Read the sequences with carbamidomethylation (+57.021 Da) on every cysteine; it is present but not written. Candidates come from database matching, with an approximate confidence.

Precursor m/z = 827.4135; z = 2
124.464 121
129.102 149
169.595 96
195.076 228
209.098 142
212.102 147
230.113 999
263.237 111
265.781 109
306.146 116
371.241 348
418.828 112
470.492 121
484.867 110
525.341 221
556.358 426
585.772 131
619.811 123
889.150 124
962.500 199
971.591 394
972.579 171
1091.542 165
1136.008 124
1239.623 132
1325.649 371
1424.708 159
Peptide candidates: {"TQVSFEYQDGKPVR": 0.99}
Mods: none; Theoretical neutral mass: 1652.8158 Da; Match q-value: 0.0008; Precursor neutral mass: 1652.812 Da; Order not fixed by the main ion series: T1-Q2, Y7-D9, G10-K11, P12-R14
Fragment ions:
ion	m/z
b2-H2O	212.102
b2	230.113
y3	371.241
y5	556.358
y10++	619.811
y8	962.500
y9	1091.542
y11	1325.649
y12	1424.708

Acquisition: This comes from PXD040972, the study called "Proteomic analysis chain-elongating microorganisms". Recorded for this sample: organism: Clostridium kluyveri-dominated enrichment culture; material: cell pellet; medium: mineral medium. Digestion enzyme: trypsin. Spectra were recorded on Q Exactive using HCD fragmentation.